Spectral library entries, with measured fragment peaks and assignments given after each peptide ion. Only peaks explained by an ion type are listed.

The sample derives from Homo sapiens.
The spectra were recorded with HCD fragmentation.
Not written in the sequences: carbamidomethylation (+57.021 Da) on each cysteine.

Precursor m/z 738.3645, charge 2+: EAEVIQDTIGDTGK
1047.535=1.00(y(10)) 934.453=0.56(y(9))
917.431=0.53(y(9)-NH3) 806.394=0.43(y(8))
691.360=0.16(y(7)) 524.271=0.14(y(10)^2)
477.231=0.40(y(5)) 429.199=0.16(b(4))
411.186=0.13(b(4)-H2O) 330.130=0.65(b(3))
312.119=0.30(b(3)-H2O) 305.183=0.12(y(3))
201.087=0.16(b(2)) 183.076=0.12(b(2)-H2O)
173.093=0.11(a(2)) 129.102=0.06(y(1)-H2O)
Confidence: almost certain

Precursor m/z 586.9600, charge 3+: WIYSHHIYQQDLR
1072.549=0.23(y(8)) 935.493=0.45(y(7))
822.412=0.61(y(6)) 787.401=0.28(y(12)^2 M+1)
786.897=0.24(y(12)^2) 730.861=0.71(y(11)^2 M+1)
730.358=0.61(y(11)^2) 721.353=0.08(y(11)-H2O^2)
659.345=0.22(y(5)) 642.314=0.08(y(5)-NH3)
605.307=0.31(y(9)^2) 581.623=0.21(prec-NH3^3 M+1)
581.283=0.14(prec-NH3^3) 536.777=0.14(y(8)^2)
403.230=0.07(y(3)) 388.164=0.06(int YSH)
288.203=0.94(y(2)) 272.176=1.00(a(2))
175.119=0.21(y(1)) 159.092=0.49(imm W)
136.075=0.25(imm Y) 110.072=0.10(imm H)
Confidence: highly likely